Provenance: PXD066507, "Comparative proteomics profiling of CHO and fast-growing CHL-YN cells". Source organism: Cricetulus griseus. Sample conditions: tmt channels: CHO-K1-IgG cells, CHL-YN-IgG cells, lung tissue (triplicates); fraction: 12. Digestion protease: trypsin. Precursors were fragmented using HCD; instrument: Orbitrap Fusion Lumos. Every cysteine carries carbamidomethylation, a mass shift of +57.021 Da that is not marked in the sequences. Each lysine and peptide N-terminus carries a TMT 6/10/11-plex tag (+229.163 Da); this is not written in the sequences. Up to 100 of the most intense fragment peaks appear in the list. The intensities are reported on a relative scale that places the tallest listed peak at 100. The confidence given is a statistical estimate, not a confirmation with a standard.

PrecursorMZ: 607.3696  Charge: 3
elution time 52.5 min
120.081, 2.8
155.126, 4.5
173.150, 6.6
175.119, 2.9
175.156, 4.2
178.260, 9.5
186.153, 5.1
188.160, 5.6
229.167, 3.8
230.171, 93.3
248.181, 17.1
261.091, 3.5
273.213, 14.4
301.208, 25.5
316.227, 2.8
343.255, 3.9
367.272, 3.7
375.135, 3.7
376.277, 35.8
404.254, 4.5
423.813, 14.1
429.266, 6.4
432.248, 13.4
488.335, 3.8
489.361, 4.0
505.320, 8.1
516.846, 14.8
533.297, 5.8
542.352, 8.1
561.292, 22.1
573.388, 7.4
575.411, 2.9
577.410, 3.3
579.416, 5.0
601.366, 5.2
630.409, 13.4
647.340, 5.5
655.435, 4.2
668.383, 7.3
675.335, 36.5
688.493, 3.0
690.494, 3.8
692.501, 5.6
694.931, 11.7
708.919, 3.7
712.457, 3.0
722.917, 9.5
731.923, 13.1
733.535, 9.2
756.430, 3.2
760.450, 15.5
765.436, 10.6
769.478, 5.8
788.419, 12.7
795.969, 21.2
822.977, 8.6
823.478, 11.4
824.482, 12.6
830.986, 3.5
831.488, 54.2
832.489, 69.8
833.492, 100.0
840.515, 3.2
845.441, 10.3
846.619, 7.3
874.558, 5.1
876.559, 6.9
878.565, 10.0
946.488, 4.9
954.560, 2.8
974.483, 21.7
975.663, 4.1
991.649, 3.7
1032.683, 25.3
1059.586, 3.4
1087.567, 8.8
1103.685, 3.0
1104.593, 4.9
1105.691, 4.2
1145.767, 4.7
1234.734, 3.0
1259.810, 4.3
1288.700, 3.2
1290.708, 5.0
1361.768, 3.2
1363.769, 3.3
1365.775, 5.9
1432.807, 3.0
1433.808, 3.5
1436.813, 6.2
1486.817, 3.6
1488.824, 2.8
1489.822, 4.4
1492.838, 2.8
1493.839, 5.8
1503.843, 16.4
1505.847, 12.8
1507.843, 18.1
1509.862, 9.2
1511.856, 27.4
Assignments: 376.28 -> y(1) +K; 733.54 -> y(2) +K; 367.27 -> y(2)^2+; 846.62 -> y(3) +L; 423.81 -> y(3)^2+; 975.66 -> y(4) +E; 488.34 -> y(4)^2+; 1032.68 -> y(5) +G; 516.85 -> y(5)^2+; 1145.77 -> y(6) +I; 573.39 -> y(6)^2+; 1259.81 -> y(7) +N; 630.41 -> y(7)^2+; 694.93 -> y(8)^2+ +E; 760.45 -> y(9)^2+ +M; 301.21 -> b(1) +A; 432.25 -> b(2) +M; 561.29 -> b(3) +E; 675.34 -> b(4) +N; 788.42 -> b(5) +I; 845.44 -> b(6) +G; 974.48 -> b(7) +E; 1087.57 -> b(8) +L; 722.92 -> b(9)^2+ +K; 273.21 -> a(1); 404.25 -> a(2); 533.30 -> a(3); 647.34 -> a(4); 946.49 -> a(7); 601.37 -> parent-18^3+; 375.14 -> internal MEN; 230.17 -> tag ion
Interpretation: AMENIGELKK
Reliability: 99%
Runners-up: none
Calculated mass: 1819.0846 Da; Intensity explained: 42%; Cleavages seen: 9 of 9; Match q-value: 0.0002; Neutral mass: 1819.087 Da; Residues the ladder does not order: none